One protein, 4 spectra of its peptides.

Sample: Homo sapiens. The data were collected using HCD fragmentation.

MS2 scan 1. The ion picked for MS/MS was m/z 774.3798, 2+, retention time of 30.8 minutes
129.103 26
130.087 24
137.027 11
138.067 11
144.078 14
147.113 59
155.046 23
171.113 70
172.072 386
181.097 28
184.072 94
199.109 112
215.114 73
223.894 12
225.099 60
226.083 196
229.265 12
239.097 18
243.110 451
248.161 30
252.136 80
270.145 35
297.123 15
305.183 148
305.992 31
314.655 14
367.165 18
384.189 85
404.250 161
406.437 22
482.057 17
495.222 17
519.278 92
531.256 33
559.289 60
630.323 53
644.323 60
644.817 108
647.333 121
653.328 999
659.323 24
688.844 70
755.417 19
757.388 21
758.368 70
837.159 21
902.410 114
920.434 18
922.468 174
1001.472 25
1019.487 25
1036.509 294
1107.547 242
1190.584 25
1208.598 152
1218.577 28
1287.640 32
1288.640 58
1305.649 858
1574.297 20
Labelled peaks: y1-18 at 129.10, y1-17 at 130.09, a2 at 144.08, y1 at 147.11, b2-17 at 155.05, internal PT-28 at 171.11, b2 at 172.07, internal PT-18 at 181.10, internal PT at 199.11, a3 at 215.11, b3-18 at 225.10, b3-17 at 226.08, b3 at 243.11, y2 at 248.16, internal APT-18 at 252.14, internal APT at 270.15, y3 at 305.18, internal PTAN at 384.19, y4 at 404.25, b6-17 at 495.22, y5 at 519.28, internal PTANF at 531.26, y12-18^2 at 644.32, y12-17^2 at 644.82, y6 at 647.33, y12^2 at 653.33, y13^2 at 688.84, y7-18 at 757.39, y7-17 at 758.37, y8 at 922.47, y9-17 at 1019.49, y9 at 1036.51, y10 at 1107.55, y11-18 at 1190.58, y11 at 1208.60, y12-18 at 1287.64, y12 at 1305.65
Candidate sequences:
#1 NGAPTANFQQDVGTK | 0.99

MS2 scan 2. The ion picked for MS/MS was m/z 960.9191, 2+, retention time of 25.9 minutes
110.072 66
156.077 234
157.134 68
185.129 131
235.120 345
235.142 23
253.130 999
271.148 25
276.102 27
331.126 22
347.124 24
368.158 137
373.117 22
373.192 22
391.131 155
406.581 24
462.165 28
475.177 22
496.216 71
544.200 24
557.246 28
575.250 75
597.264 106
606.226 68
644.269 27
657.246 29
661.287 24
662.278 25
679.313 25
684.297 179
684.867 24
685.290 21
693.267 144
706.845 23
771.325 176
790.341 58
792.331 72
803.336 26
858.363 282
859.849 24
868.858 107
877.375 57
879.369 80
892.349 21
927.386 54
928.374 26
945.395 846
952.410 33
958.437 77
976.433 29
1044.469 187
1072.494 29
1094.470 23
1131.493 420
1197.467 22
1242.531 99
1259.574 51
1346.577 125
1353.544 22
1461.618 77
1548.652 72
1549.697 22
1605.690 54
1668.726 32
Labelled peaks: imm H at 110.07, y1 at 156.08, a2 at 157.13, b2 at 185.13, y2-18 at 235.12, y2 at 253.13, internal MGS at 276.10, internal DSQ at 331.13, y3 at 368.16, b4 at 373.19, internal MGSD at 391.13, y4 at 496.22, b6-18 at 557.25, b6 at 575.25, y5 at 597.26, b7-18 at 644.27, b7 at 662.28, y6 at 684.30, y7 at 771.33, b8 at 790.34, y16^2 at 803.34, y8 at 858.36, y17-18^2 at 859.85, y17^2 at 868.86, b9 at 877.38, y9-18 at 927.39, y9-17 at 928.37, y9 at 945.40, prec-17^2 at 952.41, b10-18 at 958.44, b10 at 976.43, y10 at 1044.47, y11 at 1131.49, y12-17 at 1242.53, y13 at 1346.58, y14 at 1461.62, y15 at 1548.65, b17 at 1668.73
Candidate sequences:
#1 LAMGSDSQSVSSSSTQDPH | 0.99

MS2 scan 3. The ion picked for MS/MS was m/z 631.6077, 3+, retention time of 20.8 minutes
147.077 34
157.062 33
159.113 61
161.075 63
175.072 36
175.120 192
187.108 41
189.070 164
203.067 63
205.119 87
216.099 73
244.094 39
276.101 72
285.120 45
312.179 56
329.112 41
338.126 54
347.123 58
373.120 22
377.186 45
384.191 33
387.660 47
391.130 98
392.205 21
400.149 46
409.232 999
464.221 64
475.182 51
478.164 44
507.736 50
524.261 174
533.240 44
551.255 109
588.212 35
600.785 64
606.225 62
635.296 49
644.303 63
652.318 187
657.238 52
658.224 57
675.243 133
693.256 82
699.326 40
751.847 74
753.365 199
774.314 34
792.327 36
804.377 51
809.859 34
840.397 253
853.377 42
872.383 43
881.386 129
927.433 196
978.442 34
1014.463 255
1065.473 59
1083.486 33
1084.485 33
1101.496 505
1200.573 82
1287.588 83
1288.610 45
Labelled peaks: internal SS-28 at 147.08, internal SS-18 at 157.06, internal SV-28 at 159.11, a2 at 161.08, internal SS at 175.07, y1 at 175.12, internal SV at 187.11, b2 at 189.07, internal SD at 203.07, y3^2 at 205.12, internal SQ at 216.10, internal QD at 244.09, b3 at 276.10, y2 at 312.18, internal GSDS at 347.12, b4-18 at 373.12, y6^2 at 377.19, b4 at 391.13, y3-17 at 392.21, y3 at 409.23, y8^2 at 464.22, b5 at 478.16, y9^2 at 507.74, y4 at 524.26, y10^2 at 551.26, b6-18 at 588.21, y11^2 at 600.79, b6 at 606.23, y5-17 at 635.30, y12^2 at 644.30, y5 at 652.32, b7-18 at 675.24, b7 at 693.26, y13-18^2 at 699.33, y14^2 at 751.85, y6 at 753.37, b8-18 at 774.31, b8 at 792.33, y7 at 840.40, y17-18^2 at 872.38, y17^2 at 881.39, y8 at 927.43, y9 at 1014.46, y10-18 at 1083.49, y10-17 at 1084.49, y10 at 1101.50, y11 at 1200.57, y12 at 1287.59
Candidate sequences:
#1 MGSDSQSVSSSSTQDPHR | 0.99

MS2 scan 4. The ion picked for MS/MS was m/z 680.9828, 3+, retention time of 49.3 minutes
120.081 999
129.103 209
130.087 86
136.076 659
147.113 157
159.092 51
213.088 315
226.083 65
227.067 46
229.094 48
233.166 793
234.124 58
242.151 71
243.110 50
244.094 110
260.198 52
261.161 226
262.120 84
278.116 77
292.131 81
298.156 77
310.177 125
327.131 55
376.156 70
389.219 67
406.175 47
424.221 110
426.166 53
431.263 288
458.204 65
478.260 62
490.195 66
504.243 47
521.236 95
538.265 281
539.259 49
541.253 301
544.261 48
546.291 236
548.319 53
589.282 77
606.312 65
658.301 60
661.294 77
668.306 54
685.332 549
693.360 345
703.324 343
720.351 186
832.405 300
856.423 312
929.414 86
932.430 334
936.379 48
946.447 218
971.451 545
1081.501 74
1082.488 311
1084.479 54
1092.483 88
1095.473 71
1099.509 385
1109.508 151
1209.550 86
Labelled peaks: imm F at 120.08, y1-18 at 129.10, y1-17 at 130.09, imm Y at 136.08, y1 at 147.11, imm W at 159.09, internal PD at 213.09, internal NN at 229.09, internal NF-28 at 234.12, internal QN at 243.11, internal NF at 262.12, internal YN at 278.12, internal YQ at 292.13, b2-17 at 298.16, y2 at 310.18, internal NPD at 327.13, internal YQN at 406.18, y3 at 424.22, b7-17^2 at 458.20, internal NPDY at 490.20, y4-17 at 521.24, y4 at 538.27, b4-17 at 589.28, b4 at 606.31, y10^2 at 661.29, y5-17 at 668.31, y5 at 685.33, b5-17 at 703.32, b5 at 720.35, y6 at 832.41, y7-17 at 929.41, b7 at 932.43, y7 at 946.45, y8-17 at 1092.48, y8 at 1109.51, b9 at 1209.55
Candidate sequences:
#1 KWYQNPDYNFFNNYK | 0.99

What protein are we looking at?
Beta-galactoside alpha-2,6-sialyltransferase 1 (ST6GAL1, P15907).

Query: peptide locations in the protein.
LAMGSDSQSVSSSSTQDPH (54-72), MGSDSQSVSSSSTQDPHR (56-73), NGAPTANFQQDVGTK (212-226), KWYQNPDYNFFNNYK (268-282).

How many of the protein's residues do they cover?
50 of 406 residues (12%).